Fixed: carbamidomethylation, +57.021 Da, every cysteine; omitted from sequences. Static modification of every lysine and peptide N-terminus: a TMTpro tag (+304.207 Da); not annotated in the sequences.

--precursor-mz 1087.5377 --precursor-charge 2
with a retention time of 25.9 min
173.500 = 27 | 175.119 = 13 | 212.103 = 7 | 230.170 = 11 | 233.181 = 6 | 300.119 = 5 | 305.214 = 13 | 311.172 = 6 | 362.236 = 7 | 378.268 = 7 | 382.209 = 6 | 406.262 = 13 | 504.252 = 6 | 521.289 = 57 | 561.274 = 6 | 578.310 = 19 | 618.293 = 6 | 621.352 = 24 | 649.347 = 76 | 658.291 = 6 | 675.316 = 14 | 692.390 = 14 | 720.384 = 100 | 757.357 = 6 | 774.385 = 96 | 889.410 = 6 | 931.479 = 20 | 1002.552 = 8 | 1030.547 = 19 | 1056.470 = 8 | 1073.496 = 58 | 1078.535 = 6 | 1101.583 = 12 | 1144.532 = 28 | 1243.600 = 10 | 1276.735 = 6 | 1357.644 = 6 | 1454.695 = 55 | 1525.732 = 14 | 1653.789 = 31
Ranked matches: {"TDGAAPNVAPSDVGGGGGTNR": "very high"}
Chemical formula: C82[13C]7H145N27[15N]2O34
Error: -3.5 ppm
Matched intensity: 93%
Backbone bonds with an ion: 16 of 20
Species: Rattus norvegicus
Observed mass: 2173.061 Da
Fragment assignments: 175.119 -> y1; 504.252 -> y5; 561.274 -> y6; 618.293 -> y7; 675.316 -> y8; 774.385 -> y9; 889.410 -> y10; 1073.496 -> y12; 1144.532 -> y13; 1243.600 -> y14; 1357.644 -> y15; 1454.695 -> y16; 1525.732 -> y17; 1653.789 -> y19; 406.262 -> b1; 521.289 -> b2; 578.310 -> b3; 649.347 -> b4; 720.384 -> b5; 931.479 -> b7; 1030.547 -> b8; 1101.583 -> b9; 658.291 -> y8-17; 757.357 -> y9-17; 1056.470 -> y12-17; 378.268 -> a1; 621.352 -> a4; 692.390 -> a5; 1002.552 -> a8; 1078.535 -> precursor-18^2; 212.103 -> internal PN; 300.119 -> internal PSD; 311.172 -> internal PNV; 382.209 -> internal APNV; 305.214 -> whole tag

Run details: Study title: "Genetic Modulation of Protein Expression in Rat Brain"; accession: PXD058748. The material is from Rattus norvegicus. Conditions of this sample: material: whole brain. The protein sample was treated with trypsin for digestion. The instrument in this experiment was Orbitrap Fusion; ions were fragmented by HCD.